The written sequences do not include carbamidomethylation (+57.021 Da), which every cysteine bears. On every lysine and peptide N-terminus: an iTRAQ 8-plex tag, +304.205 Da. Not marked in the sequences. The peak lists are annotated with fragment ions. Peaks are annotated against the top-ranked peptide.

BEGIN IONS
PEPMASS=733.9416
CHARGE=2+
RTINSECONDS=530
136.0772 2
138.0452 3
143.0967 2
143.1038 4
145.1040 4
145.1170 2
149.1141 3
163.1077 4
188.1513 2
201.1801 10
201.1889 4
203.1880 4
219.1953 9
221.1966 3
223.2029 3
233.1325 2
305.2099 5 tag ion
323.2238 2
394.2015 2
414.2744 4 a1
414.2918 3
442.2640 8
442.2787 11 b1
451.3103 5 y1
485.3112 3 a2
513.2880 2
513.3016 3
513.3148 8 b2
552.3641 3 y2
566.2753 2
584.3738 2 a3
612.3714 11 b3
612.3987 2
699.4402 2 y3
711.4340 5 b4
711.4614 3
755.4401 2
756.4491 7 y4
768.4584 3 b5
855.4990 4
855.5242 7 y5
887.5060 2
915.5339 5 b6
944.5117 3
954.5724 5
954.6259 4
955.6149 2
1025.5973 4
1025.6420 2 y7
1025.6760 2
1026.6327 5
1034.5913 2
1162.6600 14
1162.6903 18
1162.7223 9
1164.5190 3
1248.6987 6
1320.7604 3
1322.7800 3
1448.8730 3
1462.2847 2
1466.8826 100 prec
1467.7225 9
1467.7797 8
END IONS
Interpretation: HAVVGFTK, probability 99%
PTMs: only the fixed ones
Calculated mass: 1465.8867 Da
Mass error: -12.3 ppm
Cleavages seen: 7 of 7
Observed mass: 1465.869 Da
Residues whose order the peaks leave open: none

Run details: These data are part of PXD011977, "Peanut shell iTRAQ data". Source species: Arachis hypogaea. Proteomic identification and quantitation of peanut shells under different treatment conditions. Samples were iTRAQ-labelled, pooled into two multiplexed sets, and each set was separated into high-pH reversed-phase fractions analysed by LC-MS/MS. Sample details: run type: fraction series; material: shell; extract: high-pH reversed-phase peptide fraction; itraq channels: mixed treatment conditions. For digestion, trypsin was used. Spectra from TripleTOF 5600.